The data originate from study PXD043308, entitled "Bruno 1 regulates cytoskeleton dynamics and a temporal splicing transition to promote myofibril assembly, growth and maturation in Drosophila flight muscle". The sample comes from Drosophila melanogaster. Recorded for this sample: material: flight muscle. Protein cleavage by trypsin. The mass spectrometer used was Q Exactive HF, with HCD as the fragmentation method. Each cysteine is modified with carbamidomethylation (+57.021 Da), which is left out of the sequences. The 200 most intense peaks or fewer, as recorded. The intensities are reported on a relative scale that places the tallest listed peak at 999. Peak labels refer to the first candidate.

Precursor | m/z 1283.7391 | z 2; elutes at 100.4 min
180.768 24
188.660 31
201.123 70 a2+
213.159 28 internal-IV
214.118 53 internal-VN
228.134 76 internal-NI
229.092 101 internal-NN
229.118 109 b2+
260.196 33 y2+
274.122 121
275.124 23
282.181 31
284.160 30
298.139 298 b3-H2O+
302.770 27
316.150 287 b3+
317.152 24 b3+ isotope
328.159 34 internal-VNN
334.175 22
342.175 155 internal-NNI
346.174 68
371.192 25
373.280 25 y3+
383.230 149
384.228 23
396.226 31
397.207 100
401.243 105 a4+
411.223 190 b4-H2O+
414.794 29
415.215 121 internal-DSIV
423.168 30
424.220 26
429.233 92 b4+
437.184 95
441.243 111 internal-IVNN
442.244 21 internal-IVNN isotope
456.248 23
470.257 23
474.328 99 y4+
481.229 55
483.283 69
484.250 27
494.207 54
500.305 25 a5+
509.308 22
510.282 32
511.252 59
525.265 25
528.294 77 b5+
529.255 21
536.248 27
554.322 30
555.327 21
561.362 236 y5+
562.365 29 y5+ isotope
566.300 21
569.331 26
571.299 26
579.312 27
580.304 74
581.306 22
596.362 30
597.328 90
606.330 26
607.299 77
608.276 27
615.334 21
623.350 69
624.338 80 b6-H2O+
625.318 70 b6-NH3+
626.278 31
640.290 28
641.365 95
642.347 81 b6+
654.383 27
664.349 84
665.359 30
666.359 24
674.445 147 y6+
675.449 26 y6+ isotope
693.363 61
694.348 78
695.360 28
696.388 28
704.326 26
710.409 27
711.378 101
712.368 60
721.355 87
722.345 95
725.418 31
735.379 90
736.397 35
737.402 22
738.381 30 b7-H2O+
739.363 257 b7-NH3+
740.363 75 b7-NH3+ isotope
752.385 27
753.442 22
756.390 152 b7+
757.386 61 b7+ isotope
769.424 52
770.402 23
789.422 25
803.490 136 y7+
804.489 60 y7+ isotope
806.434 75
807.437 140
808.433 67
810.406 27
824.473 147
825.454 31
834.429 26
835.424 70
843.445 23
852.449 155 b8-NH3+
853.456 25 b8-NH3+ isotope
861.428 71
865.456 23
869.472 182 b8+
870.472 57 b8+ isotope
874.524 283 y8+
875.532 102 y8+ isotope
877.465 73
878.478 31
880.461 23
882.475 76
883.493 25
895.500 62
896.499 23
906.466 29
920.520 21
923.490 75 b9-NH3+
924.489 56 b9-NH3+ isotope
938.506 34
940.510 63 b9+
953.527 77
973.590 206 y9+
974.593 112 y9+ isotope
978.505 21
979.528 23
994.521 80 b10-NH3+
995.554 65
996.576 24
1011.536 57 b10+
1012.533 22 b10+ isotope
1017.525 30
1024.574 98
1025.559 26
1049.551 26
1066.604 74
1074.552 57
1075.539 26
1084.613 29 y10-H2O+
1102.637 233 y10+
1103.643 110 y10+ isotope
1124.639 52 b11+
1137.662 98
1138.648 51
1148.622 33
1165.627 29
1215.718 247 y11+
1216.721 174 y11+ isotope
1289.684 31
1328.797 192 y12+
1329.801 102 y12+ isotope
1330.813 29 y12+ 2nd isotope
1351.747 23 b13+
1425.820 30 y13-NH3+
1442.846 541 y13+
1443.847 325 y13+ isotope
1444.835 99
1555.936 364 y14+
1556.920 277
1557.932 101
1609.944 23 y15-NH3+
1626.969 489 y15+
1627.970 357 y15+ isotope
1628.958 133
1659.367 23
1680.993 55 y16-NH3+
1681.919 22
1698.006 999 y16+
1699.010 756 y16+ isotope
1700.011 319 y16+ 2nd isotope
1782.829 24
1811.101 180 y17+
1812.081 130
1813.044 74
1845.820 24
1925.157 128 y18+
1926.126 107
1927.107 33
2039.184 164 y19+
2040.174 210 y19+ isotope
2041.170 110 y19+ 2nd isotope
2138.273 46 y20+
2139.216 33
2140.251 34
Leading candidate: LDSIVNNIAALNLLEVAELSTLLK, 99%
Theoretical neutral mass: 2565.4629 Da | Error: +0.3 ppm | Share of listed intensity explained: 65% | Bond coverage: 21 of 23 | Neutral mass: 2565.464 Da | Residues the ladder does not order: L1-D2, L23-K24